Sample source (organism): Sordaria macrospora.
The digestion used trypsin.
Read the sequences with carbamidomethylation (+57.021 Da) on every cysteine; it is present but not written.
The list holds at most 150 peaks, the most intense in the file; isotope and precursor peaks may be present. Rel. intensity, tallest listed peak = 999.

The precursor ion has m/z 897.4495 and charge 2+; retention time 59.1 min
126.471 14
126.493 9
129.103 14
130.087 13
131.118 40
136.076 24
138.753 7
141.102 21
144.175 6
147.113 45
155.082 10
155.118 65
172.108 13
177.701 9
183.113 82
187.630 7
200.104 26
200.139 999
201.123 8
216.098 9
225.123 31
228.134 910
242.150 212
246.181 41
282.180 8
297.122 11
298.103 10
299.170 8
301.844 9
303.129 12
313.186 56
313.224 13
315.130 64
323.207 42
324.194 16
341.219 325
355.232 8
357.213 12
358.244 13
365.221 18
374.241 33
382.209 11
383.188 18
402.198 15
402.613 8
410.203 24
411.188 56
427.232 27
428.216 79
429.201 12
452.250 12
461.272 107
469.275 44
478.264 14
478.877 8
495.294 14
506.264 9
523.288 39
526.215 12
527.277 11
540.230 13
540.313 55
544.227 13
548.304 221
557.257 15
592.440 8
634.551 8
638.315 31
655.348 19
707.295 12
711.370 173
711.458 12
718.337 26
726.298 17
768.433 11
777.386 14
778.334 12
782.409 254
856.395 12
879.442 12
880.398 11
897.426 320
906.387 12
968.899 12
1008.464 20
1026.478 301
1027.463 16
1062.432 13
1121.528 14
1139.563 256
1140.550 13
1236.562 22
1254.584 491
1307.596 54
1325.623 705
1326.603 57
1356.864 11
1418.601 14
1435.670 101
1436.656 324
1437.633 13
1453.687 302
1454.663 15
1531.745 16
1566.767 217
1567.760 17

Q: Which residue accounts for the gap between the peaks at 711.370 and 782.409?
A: Here the gap is 71.039, a match for alanine (A) with its residue mass of 71.037.

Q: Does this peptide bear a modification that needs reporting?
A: None.

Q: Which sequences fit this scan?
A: NIIQADLEDAYSSQVK
Estimated confidence: 99%
Also possible: -

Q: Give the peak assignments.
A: 129.103 = y1-H2O | 130.087 = y1-NH3 | 136.076 = Imm-Y | 147.113 = y1 | 172.108 = internal-QA-CO | 200.104 = internal-QA | 200.139 = a2 | 216.098 = internal-SQ | 228.134 = b2 | 242.150 = internal-IQ | 246.181 = y2 | 303.129 = internal-SSQ | 313.186 = internal-IQA | 313.224 = a3 | 315.130 = internal-QAD | 323.207 = b3-H2O | 324.194 = b3-NH3 | 341.219 = b3 | 355.232 = internal-IIQ | 357.213 = y3-NH3 | 374.241 = y3 | 402.198 = internal-SSQV | 428.216 = internal-IQAD | 429.201 = internal-ADLE | 452.250 = b4-NH3 | 461.272 = y4 | 469.275 = b4 | 523.288 = b5-NH3 | 540.313 = b5 | 548.304 = y5 | 638.315 = b6-NH3 | 655.348 = b6 | 711.370 = y6 | 718.337 = y13-H2O^2 | 768.433 = b7 | 782.409 = y7 | 880.398 = y8-NH3 | 1008.464 = y9-H2O | 1026.478 = y9 | 1139.563 = y10 | 1236.562 = y11-H2O | 1254.584 = y11 | 1307.596 = y12-H2O | 1325.623 = y12 | 1435.670 = y13-H2O | 1436.656 = y13-NH3 | 1453.687 = y13 | 1566.767 = y14 | 1567.760 = y14 M+1

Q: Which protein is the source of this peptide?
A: 26S proteasome regulatory subunit 6B homolog (SMACR_03700, A0A8S9A389), residues 394 to 409.

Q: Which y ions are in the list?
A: y1, y2, y3, y4, y5, y6, y7, y9, y10, y11, y12, y13 and y14.

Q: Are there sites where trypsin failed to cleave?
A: Missed cleavages: none.

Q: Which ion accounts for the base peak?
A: Ion a2 is the peak at m/z 200.139: the first 2 residues (NI), charge 1+, minus CO.